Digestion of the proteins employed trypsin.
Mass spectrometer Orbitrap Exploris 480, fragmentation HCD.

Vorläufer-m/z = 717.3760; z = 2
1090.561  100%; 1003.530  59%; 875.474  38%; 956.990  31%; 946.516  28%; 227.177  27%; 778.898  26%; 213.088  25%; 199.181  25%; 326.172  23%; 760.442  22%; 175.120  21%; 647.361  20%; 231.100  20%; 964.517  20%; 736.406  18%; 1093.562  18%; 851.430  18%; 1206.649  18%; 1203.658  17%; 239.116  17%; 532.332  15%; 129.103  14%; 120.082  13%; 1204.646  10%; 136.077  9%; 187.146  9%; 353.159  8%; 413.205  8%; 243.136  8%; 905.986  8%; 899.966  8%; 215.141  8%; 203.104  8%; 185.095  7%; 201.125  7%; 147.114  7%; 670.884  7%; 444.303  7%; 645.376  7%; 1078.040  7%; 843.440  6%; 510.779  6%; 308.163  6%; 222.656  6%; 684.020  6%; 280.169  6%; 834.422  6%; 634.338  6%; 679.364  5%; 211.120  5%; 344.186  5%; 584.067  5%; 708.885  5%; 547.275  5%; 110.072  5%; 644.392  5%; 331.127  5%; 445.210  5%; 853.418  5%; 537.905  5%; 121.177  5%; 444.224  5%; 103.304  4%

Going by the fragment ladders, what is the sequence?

The precursor at m/z 717.3760 with charge 2+ has a neutral mass of 1432.737 Da.

Stepping through the y ions from the C-terminus, beginning from water plus a proton (19.018):
y1 175.120: +156.102 = R
y? 532.332: +357.212 = a stretch of undetermined residues
y? 647.361: +115.029 = D
y? 760.442: +113.081 = L/I
y? 875.474: +115.032 = D
y? 946.516: +71.042 = A
y? 1003.530: +57.014 = G
y? 1090.561: +87.031 = S
y? 1203.658: +113.097 = L/I
Beyond the last y ion, up to the whole peptide (MH+): 230.09 = tentatively E + T, order unknown

b fragments, read from the N-terminus, starting with one proton (1.007):
b2 231.100: +230.093 = tentatively E + T, or M + V, order unknown
b3 344.186: +113.086 = L/I

The steps fix <gap 230.093>LSGADLD<gap 357.212>R, where a mass stands for residues that they leave open. Read L as L or I.

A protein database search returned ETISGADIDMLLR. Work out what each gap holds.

Gap 230.093 -> ET (230.090)
Gap 357.212 -> MLL (357.209)
Total: 1432.723 Da calculated, 1432.737 Da from the precursor.

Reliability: 99%
What each peak is: 175.12 (y1); 187.15 (internal TI-CO); 201.13 (internal IS); 203.10 (a2); 213.09 (b2-H2O); 215.14 (internal TI); 231.10 (b2); 326.17 (b3-H2O); 331.13 (internal SGAD); 344.19 (b3); 413.21 (b4-H2O); 532.33 (y4); 647.36 (y5); 760.44 (y6); 875.47 (y7); 946.52 (y8); 1003.53 (y9); 1090.56 (y10); 1203.66 (y11)
Apparently also in the isolation window: ILLELDGEYIVR (2+, m/z 716.91): 227.18 (b2); 736.41 (y6); 851.43 (y7); 964.52 (y8); 1093.56 (y9); 1206.65 (y10)